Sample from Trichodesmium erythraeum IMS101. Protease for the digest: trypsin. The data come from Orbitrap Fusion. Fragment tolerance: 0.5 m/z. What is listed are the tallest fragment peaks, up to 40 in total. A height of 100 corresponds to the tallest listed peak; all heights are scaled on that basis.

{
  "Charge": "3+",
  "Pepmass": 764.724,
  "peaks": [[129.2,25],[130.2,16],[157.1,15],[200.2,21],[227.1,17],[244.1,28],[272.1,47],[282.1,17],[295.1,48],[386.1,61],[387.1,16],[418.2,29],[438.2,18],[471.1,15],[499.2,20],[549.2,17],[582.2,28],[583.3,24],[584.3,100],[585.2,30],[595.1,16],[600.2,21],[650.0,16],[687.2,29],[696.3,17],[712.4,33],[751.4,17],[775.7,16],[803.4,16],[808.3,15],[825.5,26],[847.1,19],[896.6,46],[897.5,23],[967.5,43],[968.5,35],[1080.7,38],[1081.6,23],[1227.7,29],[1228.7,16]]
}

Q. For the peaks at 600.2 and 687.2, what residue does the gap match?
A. The two peaks differ by 87.0; this matches serine (S), residue mass 87.0.

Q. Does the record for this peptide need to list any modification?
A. Yes, the peptide has cyclisation to pyroglutamate on the N-terminus, carbamidomethylation on C2 and carbamidomethylation on C7.

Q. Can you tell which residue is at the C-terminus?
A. K, lysine.

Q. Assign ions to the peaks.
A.
  584.3 y5
  712.4 y6
  825.5 y7
  896.6 y8
  967.5 y9
  1080.7 y10
  1227.7 y11
  803.4 y14 2+
  847.1 y15 2+
  272.1 b2
  386.1 b3
  499.2 b4
  600.2 b5
  687.2 b6
  582.2 b5-H2O
  244.1 a2
  387.1 b3 iso1
  585.2 y5 iso1
  1081.6 y10 iso1
  1228.7 y11 iso1

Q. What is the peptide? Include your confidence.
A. [-17.0265]-QC[+57.0215]NLTSC[+57.0215]SMFLAALKPQLVK
Est. probability: 99%

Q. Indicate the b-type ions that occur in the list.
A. b2, b3, b4, b5 and b6.